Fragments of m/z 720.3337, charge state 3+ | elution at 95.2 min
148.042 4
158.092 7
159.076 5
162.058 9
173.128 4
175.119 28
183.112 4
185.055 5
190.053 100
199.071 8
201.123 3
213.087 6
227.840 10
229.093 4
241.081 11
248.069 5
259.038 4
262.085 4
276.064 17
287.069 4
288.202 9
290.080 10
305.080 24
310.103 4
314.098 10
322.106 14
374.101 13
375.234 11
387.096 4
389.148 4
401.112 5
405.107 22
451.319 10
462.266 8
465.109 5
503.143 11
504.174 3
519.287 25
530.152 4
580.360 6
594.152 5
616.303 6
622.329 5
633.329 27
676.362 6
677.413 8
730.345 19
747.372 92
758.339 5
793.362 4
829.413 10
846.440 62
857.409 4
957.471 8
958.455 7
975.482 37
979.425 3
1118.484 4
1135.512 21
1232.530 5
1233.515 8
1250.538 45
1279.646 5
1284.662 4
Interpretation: [TMTpro]-GNDSDGEGESDDPEK[TMTpro] - good
Mods: a TMTpro tag on the N-terminus and a TMTpro tag on K15
Theoretical neutral mass: 2157.9795 Da
Error: -0.1 ppm
Share of listed intensity explained: 4%
Bonds covered: 5 of 14
Protein: Vacuolar protein sorting-associated protein 4B (VPS4B, O75351)
Residues: 99-113
Organism: Homo sapiens
Peaks accounted for: 451.32 y1, 580.36 y2, 677.41 y3, 793.36 b5, 979.43 b7

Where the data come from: Species of origin: Homo sapiens. Recorded for this sample: method: TMTpro 18-plex, Orbitrap HCD MS2. The protease here was trypsin. Which fragmentation method? HCD.